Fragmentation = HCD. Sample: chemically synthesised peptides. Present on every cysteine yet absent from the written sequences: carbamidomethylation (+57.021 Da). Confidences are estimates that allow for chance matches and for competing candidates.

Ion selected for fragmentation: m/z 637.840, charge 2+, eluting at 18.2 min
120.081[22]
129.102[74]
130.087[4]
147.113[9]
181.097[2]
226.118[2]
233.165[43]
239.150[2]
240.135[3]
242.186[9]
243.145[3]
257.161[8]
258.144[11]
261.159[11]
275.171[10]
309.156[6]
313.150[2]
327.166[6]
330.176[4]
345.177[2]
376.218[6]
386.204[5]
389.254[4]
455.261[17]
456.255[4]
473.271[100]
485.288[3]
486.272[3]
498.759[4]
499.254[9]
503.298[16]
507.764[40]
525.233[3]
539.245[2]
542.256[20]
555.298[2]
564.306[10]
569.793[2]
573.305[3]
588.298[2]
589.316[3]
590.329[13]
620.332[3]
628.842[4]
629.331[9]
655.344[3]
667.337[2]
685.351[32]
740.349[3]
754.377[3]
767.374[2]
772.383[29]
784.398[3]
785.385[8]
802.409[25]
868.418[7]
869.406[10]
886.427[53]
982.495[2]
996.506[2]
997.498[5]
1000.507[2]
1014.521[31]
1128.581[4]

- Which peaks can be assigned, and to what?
  147.11 -> y1; 275.17 -> y2; 376.22 -> y3; 473.27 -> y4; 588.30 -> y5; 685.35 -> y6; 772.38 -> y7; 886.43 -> y8; 1014.52 -> y9; 507.76 -> y9^2+; 564.31 -> y10^2+; 261.16 -> b2; 389.25 -> b3; 503.30 -> b4; 590.33 -> b5; 802.41 -> b7; 1000.51 -> b9; 129.10 -> y1-H2O; 130.09 -> y1-NH3; 257.16 -> y2-H2O; 258.14 -> y2-NH3; 455.26 -> y4-H2O; 667.34 -> y6-H2O; 754.38 -> y7-H2O; 868.42 -> y8-H2O; 869.41 -> y8-NH3; 996.51 -> y9-H2O; 997.50 -> y9-NH3; 498.76 -> y9-H2O^2+; 499.25 -> y9-NH3^2+; 555.30 -> y10-H2O^2+; 485.29 -> b4-H2O; 486.27 -> b4-NH3; 573.31 -> b5-NH3; 784.40 -> b7-H2O; 785.39 -> b7-NH3; 982.50 -> b9-H2O; 233.17 -> a2; 629.33 -> parent-NH3^2+; 242.19 -> int. LK; 243.15 -> int. KN; 309.16 -> int. PTQ-H2O; 327.17 -> int. PTQ; 330.18 -> int. KNS; 539.25 -> int. PDPTQ; 120.08 -> imm. F

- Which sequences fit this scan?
  * FLKNSPDPTQK (prob. 0.99)

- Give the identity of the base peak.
  m/z 473.271 is y4: the last 4 residues (PTQK), charge 1+.